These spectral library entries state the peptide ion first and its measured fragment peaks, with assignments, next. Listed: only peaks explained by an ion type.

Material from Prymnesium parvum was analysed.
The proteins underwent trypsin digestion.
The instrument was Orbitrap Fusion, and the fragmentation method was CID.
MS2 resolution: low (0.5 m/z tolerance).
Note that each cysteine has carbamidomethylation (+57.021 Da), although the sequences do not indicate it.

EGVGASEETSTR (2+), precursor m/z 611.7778
175.18 : 643 (y1); 187.06 : 646 (b2); 268.18 : 1607 (b3-H2O); 276.24 : 1101 (y2); 325.09 : 5011 (b4-H2O)
363.23 : 3767 (y3); 396.21 : 6546 (b5-H2O); 397.17 : 591 (b5-H2O isotope); 414.20 : 1893 (b5); 447.22 : 720 (y4-NH3)
464.22 : 4101 (y4); 483.22 : 1741 (b6-H2O); 518.73 : 2158 (y10 2+); 547.30 : 470 (y11 2+); 576.26 : 713 (y5-NH3)
593.20 : 1993 (y5); 603.25 : 7560 (parent-H2O 2+); 630.26 : 610 (b7); 704.43 : 472 (y6-H2O); 722.36 : 5438 (y6)
723.23 : 2068 (y6 isotope); 741.36 : 1383 (b8-H2O); 742.31 : 769 (b8-H2O isotope); 791.30 : 725 (y7-H2O); 809.41 : 10000 (y7)
810.32 : 4525 (y7 isotope); 842.33 : 1328 (b9-H2O); 843.35 : 654 (b9-H2O isotope); 880.34 : 2541 (y8); 937.44 : 6944 (y9)
938.41 : 1943 (y9 isotope); 1019.52 : 498 (y10-NH3)
Confidence in the match: 0.99

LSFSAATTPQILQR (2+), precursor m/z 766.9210
303.31 : 630 (y2); 330.19 : 424 (b3-H2O); 416.21 : 754 (y3); 488.26 : 953 (b5-H2O); 506.28 : 752 (b5)
559.23 : 991 (b6-H2O); 577.19 : 481 (b6); 660.36 : 1210 (b7-H2O); 661.18 : 549 (b7-H2O isotope); 754.50 : 10000 (y6)
755.42 : 3291 (y6 isotope); 757.90 : 6001 (parent-H2O 2+); 779.55 : 522 (b8); 855.55 : 3601 (y7); 856.60 : 1174 (y7 isotope)
956.61 : 4460 (y8); 957.60 : 1356 (y8 isotope); 1027.60 : 3384 (y9); 1028.57 : 1399 (y9 isotope); 1098.61 : 619 (y10)
1117.60 : 443 (b11); 1358.83 : 442 (b13)
Confidence in the match: 0.99

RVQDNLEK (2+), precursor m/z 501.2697
147.17 : 917 (y1); 228.17 : 925 (a2); 239.17 : 229 (b2-NH3); 256.24 : 563 (b2); 258.15 : 2651 (y2-H2O)
276.17 : 2330 (y2); 384.25 : 1229 (b3); 389.22 : 590 (y3); 471.31 : 236 (a4); 482.26 : 2668 (b4-NH3)
486.23 : 2148 (y4-NH3); 492.29 : 2284 (parent-H2O 2+); 613.29 : 2620 (b5); 614.28 : 211 (b5 isotope); 618.35 : 467 (y5)
698.37 : 773 (a6); 709.41 : 403 (b6-NH3); 726.39 : 5913 (b6); 727.20 : 173 (b6 isotope); 838.48 : 475 (b7-NH3)
845.50 : 550 (y7); 855.49 : 10000 (b7)
Confidence in the match: 0.99

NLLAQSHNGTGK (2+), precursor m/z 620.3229
200.11 : 3592 (a2); 228.17 : 3234 (b2); 305.26 : 1016 (y3); 341.18 : 5970 (b3); 362.27 : 1444 (y4)
412.29 : 1168 (b4); 476.29 : 4161 (y5); 506.77 : 8964 (y10 2+); 611.30 : 7553 (parent-H2O 2+); 613.28 : 2868 (y6)
700.25 : 3569 (y7); 828.47 : 5086 (y8); 878.63 : 899 (b8); 882.45 : 602 (y9-NH3); 899.49 : 10000 (y9)
994.51 : 619 (y10-H2O); 995.50 : 761 (y10-NH3); 1012.58 : 6488 (y10); 1036.59 : 630 (b10)
Confidence in the match: 0.99

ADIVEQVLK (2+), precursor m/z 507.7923
147.10 : 1315 (y1); 159.08 : 426 (a2); 187.00 : 1370 (b2); 244.12 : 1027 (y4 2+); 260.18 : 2493 (y2)
272.18 : 549 (a3); 300.15 : 4478 (b3); 359.30 : 873 (y3); 381.23 : 1422 (b4-H2O); 399.15 : 3787 (b4)
414.74 : 3250 (y7 2+); 487.36 : 2469 (y4); 488.30 : 591 (y4 isotope); 499.29 : 5015 (parent-H2O 2+); 528.34 : 1445 (b5)
598.38 : 406 (y5-H2O); 616.40 : 10000 (y5); 617.34 : 2666 (y5 isotope); 638.31 : 426 (b6-H2O); 656.27 : 1010 (b6)
715.45 : 9453 (y6); 716.46 : 3970 (y6 isotope); 737.51 : 378 (b7-H2O); 755.29 : 1384 (b7); 828.56 : 3347 (y7)
829.64 : 950 (y7 isotope); 868.52 : 4788 (b8); 869.49 : 2148 (b8 isotope)
Confidence in the match: 0.99